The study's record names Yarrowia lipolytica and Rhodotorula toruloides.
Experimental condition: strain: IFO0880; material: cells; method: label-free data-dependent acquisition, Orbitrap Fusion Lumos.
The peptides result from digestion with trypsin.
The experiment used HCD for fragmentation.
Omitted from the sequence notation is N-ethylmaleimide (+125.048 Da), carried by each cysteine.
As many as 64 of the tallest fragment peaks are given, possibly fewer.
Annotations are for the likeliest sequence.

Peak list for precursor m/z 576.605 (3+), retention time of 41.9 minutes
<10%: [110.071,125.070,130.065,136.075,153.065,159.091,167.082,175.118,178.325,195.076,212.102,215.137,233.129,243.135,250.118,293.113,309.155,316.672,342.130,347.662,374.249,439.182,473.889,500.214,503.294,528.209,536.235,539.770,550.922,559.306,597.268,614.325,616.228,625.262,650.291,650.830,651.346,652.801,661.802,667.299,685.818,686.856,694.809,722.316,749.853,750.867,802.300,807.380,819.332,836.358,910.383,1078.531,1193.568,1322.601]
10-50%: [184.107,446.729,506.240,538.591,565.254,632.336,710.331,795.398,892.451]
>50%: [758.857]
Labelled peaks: 374.249 is y3; 503.294 is y4; 632.336 is y5; 316.672 is y5++; 795.398 is y6; 892.451 is y7; 446.729 is y7++; 1078.531 is y8; 539.770 is y8++; 1193.568 is y9; 1322.601 is y10; 661.802 is y10++; 710.331 is y11++; 473.889 is y11+++; 758.857 is y12++; 506.240 is y12+++; 807.380 is y13++; 538.591 is y13+++; 212.102 is b2; 309.155 is b3; 836.358 is b7; 614.325 is y5-H2O; 652.801 is y10-H2O++; 749.853 is y12-H2O++; 195.076 is b2-NH3; 819.332 is b7-NH3; 184.107 is a2; 293.113 is internal YE; 342.130 is internal PED; 439.182 is internal PPED; 528.209 is internal PEDW; 536.235 is internal PPPED; 625.262 is internal PPEDW; 722.316 is internal PPPEDW; 136.075 is Y immonium; 159.091 is W immonium
Peptide call: NPPPEDWPYEEARK [99%]
Modified residues: none; Chemical formula: C78H110N20O25; Calculated mass: 1726.7951 Da; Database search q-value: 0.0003; Measured neutral mass: 1726.793 Da